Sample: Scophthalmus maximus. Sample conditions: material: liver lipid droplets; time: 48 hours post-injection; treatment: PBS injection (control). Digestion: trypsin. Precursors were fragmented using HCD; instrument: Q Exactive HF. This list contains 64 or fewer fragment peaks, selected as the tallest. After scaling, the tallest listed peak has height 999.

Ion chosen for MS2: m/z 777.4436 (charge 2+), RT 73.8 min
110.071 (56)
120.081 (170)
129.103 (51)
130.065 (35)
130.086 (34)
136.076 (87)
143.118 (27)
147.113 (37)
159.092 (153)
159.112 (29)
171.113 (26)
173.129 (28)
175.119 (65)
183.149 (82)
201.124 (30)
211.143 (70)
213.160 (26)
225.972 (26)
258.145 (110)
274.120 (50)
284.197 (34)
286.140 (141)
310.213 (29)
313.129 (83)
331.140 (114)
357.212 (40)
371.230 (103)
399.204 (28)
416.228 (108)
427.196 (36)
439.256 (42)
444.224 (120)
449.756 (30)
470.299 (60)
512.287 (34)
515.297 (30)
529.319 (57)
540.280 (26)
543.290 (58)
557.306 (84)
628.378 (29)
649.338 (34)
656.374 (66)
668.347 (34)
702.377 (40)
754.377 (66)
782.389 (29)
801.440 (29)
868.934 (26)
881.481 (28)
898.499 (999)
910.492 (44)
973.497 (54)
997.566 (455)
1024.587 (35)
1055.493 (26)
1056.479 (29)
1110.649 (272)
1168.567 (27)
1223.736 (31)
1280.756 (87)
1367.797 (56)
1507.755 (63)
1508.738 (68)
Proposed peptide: WSGLIVPVGEVLER - 0.90
Modified residues: none
Calculated mass: 1552.8613 Da
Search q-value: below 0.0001
Residues the ladder does not order: G9-E13
Assignments:
110.071 (56) "none"
120.081 (170) "none"
129.103 (51) "none"
130.065 (35) "none"
130.086 (34) "none"
136.076 (87) "none"
143.118 (27) "internal GL-CO"
147.113 (37) "none"
159.092 (153) "imm. W"
159.112 (29) "none"
171.113 (26) "internal GL"
173.129 (28) "none"
175.119 (65) "y(1)+"
183.149 (82) "none"
201.124 (30) "none"
211.143 (70) "none"
213.160 (26) "internal IV"
225.972 (26) "none"
258.145 (110) "internal SGL"
274.120 (50) "b(2)+"
284.197 (34) "internal GLI"
286.140 (141) "internal VGE"
310.213 (29) "internal IVP"
313.129 (83) "b(3)-H2O+"
331.140 (114) "b(3)+"
357.212 (40) "none"
371.230 (103) "internal SGLI"
399.204 (28) "none"
416.228 (108) "a(4)+"
427.196 (36) "none"
439.256 (42) "none"
444.224 (120) "b(4)+"
449.756 (30) "y(8)++"
470.299 (60) "none"
512.287 (34) "none"
515.297 (30) "none"
529.319 (57) "none"
540.280 (26) "none"
543.290 (58) "none"
557.306 (84) "b(5)+"
628.378 (29) "a(6)+"
649.338 (34) "none"
656.374 (66) "b(6)+"
668.347 (34) "none"
702.377 (40) "y(6)+"
754.377 (66) "none"
782.389 (29) "none"
801.440 (29) "y(7)+"
868.934 (26) "none"
881.481 (28) "none"
898.499 (999) "y(8)+"
910.492 (44) "none"
973.497 (54) "none"
997.566 (455) "y(9)+"
1024.587 (35) "none"
1055.493 (26) "none"
1056.479 (29) "none"
1110.649 (272) "y(10)+"
1168.567 (27) "none"
1223.736 (31) "y(11)+"
1280.756 (87) "y(12)+"
1367.797 (56) "y(13)+"
1507.755 (63) "none"
1508.738 (68) "none"